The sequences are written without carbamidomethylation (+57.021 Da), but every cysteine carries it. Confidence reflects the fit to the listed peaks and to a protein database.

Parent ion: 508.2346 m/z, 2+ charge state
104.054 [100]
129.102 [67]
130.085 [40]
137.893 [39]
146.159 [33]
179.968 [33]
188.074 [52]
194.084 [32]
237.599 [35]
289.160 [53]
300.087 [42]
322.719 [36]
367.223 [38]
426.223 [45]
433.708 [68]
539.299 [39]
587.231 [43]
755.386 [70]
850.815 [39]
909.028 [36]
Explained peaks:
- y2, 289.160
- y3, 426.223
- y4, 539.299
- y6, 755.386
- y7-H2O^2+, 433.708
- M immonium, 104.054
Best candidate: MEDTLHNR 98%
Formula: C40H66N14O15S
Calculated monoisotopic mass: 1014.4553 Da
Precursor mass error: -0.6 ppm
Share of listed intensity explained: 40%
Neutral mass: 1014.455 Da
Order not fixed by the main ion series: M1-E2, D3-T4, N7-R8

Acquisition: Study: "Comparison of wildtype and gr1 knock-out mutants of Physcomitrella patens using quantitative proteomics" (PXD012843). This one is from Physcomitrium patens. Experimental condition: material: protonema; treatment: high light; time: 1 h; mixed genotypes: wild type background (plastid roGFP2 sensor line) and gr1 knockout. Peptides were produced with trypsin as the protease. Recorded with HCD fragmentation (instrument: Q Exactive).